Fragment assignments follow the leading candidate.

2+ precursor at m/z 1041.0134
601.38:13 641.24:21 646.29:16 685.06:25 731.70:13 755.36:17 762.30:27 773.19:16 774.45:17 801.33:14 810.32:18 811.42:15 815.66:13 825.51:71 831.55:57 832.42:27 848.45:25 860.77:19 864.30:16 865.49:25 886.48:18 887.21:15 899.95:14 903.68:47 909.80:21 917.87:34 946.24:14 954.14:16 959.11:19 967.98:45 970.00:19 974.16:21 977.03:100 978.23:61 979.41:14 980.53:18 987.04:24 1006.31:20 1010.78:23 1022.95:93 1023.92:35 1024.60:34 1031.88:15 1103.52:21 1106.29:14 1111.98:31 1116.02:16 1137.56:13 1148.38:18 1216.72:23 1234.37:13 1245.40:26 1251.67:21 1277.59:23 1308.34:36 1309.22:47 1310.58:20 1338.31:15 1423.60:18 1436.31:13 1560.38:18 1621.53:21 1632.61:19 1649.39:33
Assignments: {"825.51": "y15 2+", "903.68": "b17 2+", "967.98": "b18 2+", "1308.34": "y12", "917.87": "y17 2+", "1649.39": "y15", "1621.53": "b15", "1423.60": "y13", "1148.38": "y11", "773.19": "b7", "646.29": "y6", "1031.88": "precursor-H2O 2+"}
Ranking:
1) VFANPEDC[Carbamidomethyl]VAFGKGENAKK, probability 99%
Modified residues: carbamidomethylation on C8 | Molecular formula: C91H141N25O29S | Monoisotopic mass: 2080.0048 Da | Error: +3.6 ppm | Backbone bonds with an ion: 9 of 18 | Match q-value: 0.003 | Protein's organism: Homo sapiens | Order not fixed by the main ion series: V1-F2, A3-N4, P5-E6, V9-K13, G14-E15, N16-A17

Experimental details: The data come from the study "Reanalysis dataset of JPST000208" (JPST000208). The material is from Homo sapiens. Sample details: material: cultured cells; health: colorectal cancer; mixed cell lines: SW480 (non-metastatic) and SW620 (metastatic). Protease: trypsin. Mass spectrometer: LTQ Orbitrap Velos. Fragments were measured at unit resolution, so match them within 0.5 m/z.